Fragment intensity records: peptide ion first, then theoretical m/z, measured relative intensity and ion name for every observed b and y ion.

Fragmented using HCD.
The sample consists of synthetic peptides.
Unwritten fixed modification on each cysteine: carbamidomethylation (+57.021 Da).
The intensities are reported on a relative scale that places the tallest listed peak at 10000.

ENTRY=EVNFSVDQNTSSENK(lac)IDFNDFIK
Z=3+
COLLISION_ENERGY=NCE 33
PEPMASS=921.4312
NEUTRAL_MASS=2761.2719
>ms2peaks
147.113 = 8579 [y1]
229.118 = 3389 [b2]
343.161 = 7710 [b3]
407.265 = 4395 [y3]
490.230 = 2133 [b4]
522.292 = 5327 [y4]
636.335 = 10000 [y5]
783.404 = 1761 [y6]
922.439 = 4595 [y15(2+)]
1210.566 = 1932 [y20(2+)]

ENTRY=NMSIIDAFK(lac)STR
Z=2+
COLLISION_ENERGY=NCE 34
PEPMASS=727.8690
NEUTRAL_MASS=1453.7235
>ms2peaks
175.119 = 1409 [y1]
246.091 = 5312 [b2]
276.167 = 414 [y2]
333.123 = 1783 [b3]
363.199 = 1218 [y3]
446.207 = 177 [b4]
563.315 = 1134 [y4]
710.383 = 1729 [y5]
781.420 = 5483 [y6]
896.447 = 7314 [y7]
1009.531 = 10000 [y8]
1122.615 = 3992 [y9]
1209.647 = 8086 [y10]

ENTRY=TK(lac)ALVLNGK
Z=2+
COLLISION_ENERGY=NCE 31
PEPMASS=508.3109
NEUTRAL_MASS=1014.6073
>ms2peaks
147.113 = 5044 [y1]
204.134 = 3169 [y2]
216.134 = 723 [y4(2+)]
302.171 = 10000 [b2]
318.177 = 3376 [y3]
373.208 = 3479 [b3]
431.261 = 2241 [y4]
530.330 = 1914 [y5]
585.361 = 116 [b5]
643.414 = 2839 [y6]
714.451 = 8584 [y7]
914.567 = 1639 [y8]

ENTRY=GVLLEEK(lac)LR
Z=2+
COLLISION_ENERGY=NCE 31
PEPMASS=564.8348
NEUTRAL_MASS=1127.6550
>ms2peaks
157.097 = 2952 [b2]
175.119 = 6147 [y1]
270.181 = 3035 [b3]
288.203 = 1820 [y2]
383.265 = 235 [b4]
430.248 = 292 [y6(2+)]
488.319 = 788 [y3]
512.308 = 166 [b5]
536.324 = 10000 [y8(2+)]
617.362 = 1984 [y4]
746.404 = 4607 [y5]
841.467 = 463 [b7]
859.488 = 2761 [y6]
954.551 = 136 [b8]
972.572 = 1445 [y7]

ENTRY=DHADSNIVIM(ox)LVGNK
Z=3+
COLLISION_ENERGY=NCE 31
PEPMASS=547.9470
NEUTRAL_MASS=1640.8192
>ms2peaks
127.050 = 79 [b2(2+)]
147.113 = 2024 [y1]
209.126 = 281 [y4(2+)]
253.093 = 2068 [b2]
265.668 = 183 [y5(2+)]
318.177 = 3555 [y3]
320.620 = 365 [b6(2+)]
324.130 = 1292 [b3]
339.186 = 909 [y6(2+)]
377.162 = 875 [b7(2+)]
395.728 = 1394 [y7(2+)]
417.246 = 2605 [y4]
426.696 = 572 [b8(2+)]
439.157 = 1256 [b4]
483.238 = 826 [b9(2+)]
526.189 = 887 [b5]
530.330 = 3557 [y5]
556.756 = 244 [b10(2+)]
602.342 = 91 [y11(2+)]
640.232 = 9683 [b6]
677.365 = 3953 [y6]
691.343 = 34 [b13(2+)]
695.374 = 24 [y13(2+)]
753.316 = 10000 [b7]
790.449 = 6206 [y7]
852.385 = 2893 [b8]
889.518 = 1060 [y8]
965.469 = 795 [b9]
1002.602 = 35 [y9]
1112.504 = 242 [b10]
1225.588 = 30 [b11]

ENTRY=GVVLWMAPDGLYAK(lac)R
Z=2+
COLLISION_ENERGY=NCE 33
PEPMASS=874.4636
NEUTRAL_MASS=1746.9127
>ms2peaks
157.097 = 911 [b2]
175.119 = 1109 [y1]
256.166 = 4487 [b3]
369.250 = 1255 [b4]
375.235 = 220 [y2]
446.272 = 358 [y3]
496.264 = 262 [y8(2+)]
531.783 = 224 [y9(2+)]
555.329 = 792 [b5]
609.336 = 502 [y4]
686.369 = 350 [b6]
722.420 = 112 [y5]
757.407 = 374 [b7]
779.441 = 4409 [y6]
894.468 = 502 [y7]
991.521 = 10000 [y8]
1062.558 = 6460 [y9]
1193.598 = 6792 [y10]
1379.678 = 3872 [y11]
1492.762 = 665 [y12]
1591.830 = 64 [y13]

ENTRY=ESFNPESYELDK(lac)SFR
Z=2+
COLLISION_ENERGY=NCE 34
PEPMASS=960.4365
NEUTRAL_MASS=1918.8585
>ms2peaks
175.119 = 1134 [y1]
217.082 = 1284 [b2]
322.187 = 417 [y2]
364.150 = 536 [b3]
409.219 = 1443 [y3]
478.193 = 355 [b4]
609.336 = 4197 [y4]
721.844 = 958 [y11(2+)]
724.362 = 2406 [y5]
837.446 = 2769 [y6]
966.489 = 3875 [y7]
1129.552 = 3330 [y8]
1216.584 = 6011 [y9]
1345.627 = 1990 [y10]
1442.680 = 10000 [y11]
1556.723 = 832 [y12]

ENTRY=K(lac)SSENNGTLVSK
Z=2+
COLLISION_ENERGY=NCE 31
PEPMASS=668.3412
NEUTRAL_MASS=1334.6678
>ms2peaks
147.113 = 10000 [y1]
234.145 = 9956 [y2]
288.155 = 6279 [b2]
333.213 = 2581 [y3]
366.662 = 118 [b6(2+)]
375.187 = 1093 [b3]
445.696 = 118 [b8(2+)]
446.297 = 1235 [y4]
504.230 = 3159 [b4]
524.767 = 262 [y10(2+)]
547.345 = 268 [y5]
604.366 = 4912 [y6]
618.273 = 959 [b5]
718.409 = 881 [y7]
732.316 = 457 [b6]
832.452 = 1284 [y8]
890.385 = 461 [b8]
961.495 = 892 [y9]
1003.469 = 201 [b9]
1048.527 = 5532 [y10]
1102.537 = 180 [b10]
1135.559 = 2966 [y11]

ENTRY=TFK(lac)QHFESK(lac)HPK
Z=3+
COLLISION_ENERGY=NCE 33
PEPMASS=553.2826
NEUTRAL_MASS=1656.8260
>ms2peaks
147.113 = 2358 [y1]
244.166 = 7183 [y2]
249.123 = 1404 [b2]
357.682 = 247 [b5(2+)]
381.224 = 1095 [y3]
449.239 = 626 [b3]
472.745 = 266 [y7(2+)]
541.275 = 3174 [y8(2+)]
581.341 = 474 [y4]
605.304 = 561 [y9(2+)]
668.373 = 1871 [y5]
705.362 = 10000 [y10(2+)]
714.357 = 261 [b5]
778.896 = 4290 [y11(2+)]
797.415 = 2450 [y6]
861.425 = 326 [b6]
944.484 = 2861 [y7]
990.468 = 268 [b7]
1077.500 = 219 [b8]
1081.542 = 2318 [y8]
1209.601 = 412 [y9]

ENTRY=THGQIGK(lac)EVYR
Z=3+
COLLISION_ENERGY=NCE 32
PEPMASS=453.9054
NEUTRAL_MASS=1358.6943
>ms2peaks
175.119 = 6602 [y1]
219.129 = 1953 [y3(2+)]
239.114 = 2729 [b2]
296.135 = 887 [b3]
338.182 = 3247 [y2]
383.708 = 1246 [y5(2+)]
424.194 = 4629 [b4]
437.251 = 5752 [y3]
462.233 = 675 [b8(2+)]
537.278 = 3723 [b5]
566.293 = 10000 [y4]
593.299 = 1199 [b10(2+)]
594.299 = 1450 [b6]
766.409 = 3921 [y5]
794.416 = 507 [b7]
823.431 = 1583 [y6]
923.458 = 690 [b8]
1022.527 = 73 [b9]

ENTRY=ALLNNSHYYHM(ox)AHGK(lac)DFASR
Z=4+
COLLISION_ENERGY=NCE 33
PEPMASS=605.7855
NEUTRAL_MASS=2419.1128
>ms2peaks
175.119 = 1724 [y1]
185.128 = 4709 [b2]
298.213 = 177 [b3]
333.188 = 397 [y3]
480.257 = 2646 [y4]
495.244 = 3003 [y8(2+)]
530.762 = 738 [y9(2+)]
557.584 = 240 [y13(3+)]
595.283 = 1497 [y5]
603.271 = 1842 [y14(3+)]
604.280 = 1079 [y10(2+)]
632.281 = 1066 [y15(3+)]
670.295 = 1859 [y16(3+)]
672.809 = 2172 [y11(2+)]
708.310 = 5913 [y17(3+)]
746.004 = 10000 [y18(3+)]
754.341 = 2144 [y12(2+)]
783.699 = 994 [y19(3+)]
795.400 = 575 [y6]
835.873 = 3088 [y13(2+)]
852.421 = 5396 [y7]
904.402 = 1945 [y14(2+)]
947.918 = 956 [y15(2+)]
989.480 = 2479 [y8]
1004.940 = 947 [y16(2+)]
1060.517 = 1934 [y9]
1061.961 = 455 [y17(2+)]
1207.552 = 296 [y10]

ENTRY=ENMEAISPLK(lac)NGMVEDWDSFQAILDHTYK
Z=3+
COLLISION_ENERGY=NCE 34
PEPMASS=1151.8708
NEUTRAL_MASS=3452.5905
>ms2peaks
147.113 = 2405 [y1]
244.093 = 10000 [b2]
310.176 = 8130 [y2]
375.133 = 3606 [b3]
411.224 = 2369 [y3]
548.283 = 6187 [y4]
575.213 = 3005 [b5]
663.310 = 4512 [y5]
776.394 = 7935 [y6]
889.478 = 3418 [y7]
960.515 = 3672 [y8]
1088.573 = 2903 [y9]
1235.642 = 3213 [y10]
1322.674 = 6787 [y11]
1437.701 = 3362 [y12]
1623.780 = 3364 [y13]
1738.807 = 5049 [y14]
1867.850 = 2781 [y15]

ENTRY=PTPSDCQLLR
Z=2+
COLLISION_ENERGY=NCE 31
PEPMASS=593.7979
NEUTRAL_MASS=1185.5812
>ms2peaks
175.119 = 3645 [y1]
199.108 = 4028 [b2]
288.203 = 492 [y2]
383.193 = 76 [b4]
401.287 = 260 [y3]
402.705 = 24 [y6(2+)]
494.748 = 10000 [y8(2+)]
498.219 = 84 [b5]
529.346 = 248 [y4]
545.271 = 1577 [y9(2+)]
658.250 = 85 [b6]
689.376 = 1562 [y5]
786.309 = 42 [b7]
804.403 = 1432 [y6]
891.435 = 2350 [y7]
988.488 = 8501 [y8]
1089.536 = 482 [y9]